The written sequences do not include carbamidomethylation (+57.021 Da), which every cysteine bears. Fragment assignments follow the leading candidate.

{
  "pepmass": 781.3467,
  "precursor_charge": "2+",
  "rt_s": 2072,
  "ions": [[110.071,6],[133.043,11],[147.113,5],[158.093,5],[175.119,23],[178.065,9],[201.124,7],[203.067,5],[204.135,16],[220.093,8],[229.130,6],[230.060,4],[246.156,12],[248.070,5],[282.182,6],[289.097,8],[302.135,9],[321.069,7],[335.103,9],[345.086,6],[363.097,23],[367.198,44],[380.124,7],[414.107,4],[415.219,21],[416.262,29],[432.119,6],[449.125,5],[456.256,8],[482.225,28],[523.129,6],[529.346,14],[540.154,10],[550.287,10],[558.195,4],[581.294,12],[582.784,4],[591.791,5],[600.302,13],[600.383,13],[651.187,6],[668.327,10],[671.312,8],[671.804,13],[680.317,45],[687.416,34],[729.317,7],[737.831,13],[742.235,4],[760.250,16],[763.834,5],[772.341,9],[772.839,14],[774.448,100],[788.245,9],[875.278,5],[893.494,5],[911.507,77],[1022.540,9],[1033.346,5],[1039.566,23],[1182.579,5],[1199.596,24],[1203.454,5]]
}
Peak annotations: 175.119 y1 +R | 246.156 y2 +A | 416.262 y4 +GL | 529.346 y5 +L | 600.383 y6 +A | 687.416 y7 +S | 774.448 y8 +S | 911.507 y9 +H | 456.256 y9^2+ | 1039.566 y10 +Q | 1199.596 y11 +C | 600.302 y11^2+ | 680.317 y12^2+ +C | 737.831 y13^2+ +N[Deamidated] | 203.067 b2 +SN[Deamidated] | 363.097 b3 +C | 523.129 b4 +C | 651.187 b5 +Q | 788.245 b6 +H | 875.278 b7 +S | 1033.346 b9 +SA | 1203.454 b11 +LG | 158.093 y1-17 | 229.130 y2-17 | 893.494 y9-18 | 1022.540 y10-17 | 1182.579 y11-17 | 591.791 y11-17^2+ | 671.312 y12-18^2+ | 671.804 y12-17^2+ | 729.317 y13-17^2+ | 345.086 b3-18 | 335.103 a3 | 760.250 a6 | 772.341 precursor-18^2+ | 772.839 precursor-17^2+ | 289.097 CQ internal | 321.069 CC internal | 449.125 CCQ internal | 110.071 immonium H | 133.043 immonium C(cam)
ID: SN[Deamidated]CCQHSSALGLAR, 0.99
Modified residues: deamidation on N2
Molecular formula: C60H100N22O23S2
Precursor mass error: +1.0 ppm
Explained intensity: 73%
Backbone bonds with an ion: 13 of 13
Protein's organism: Homo sapiens
Residues the ladder does not order: none

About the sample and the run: Species of origin: Homo sapiens. Experimental condition: clinical group: histologically normal; time: adult; material: pancreas; extract: basic reversed-phase peptide fractionation; method: basic reversed-phase fractionation, LTQ Orbitrap Elite; fraction: 01. Enzyme: trypsin. Fragmentation used: HCD.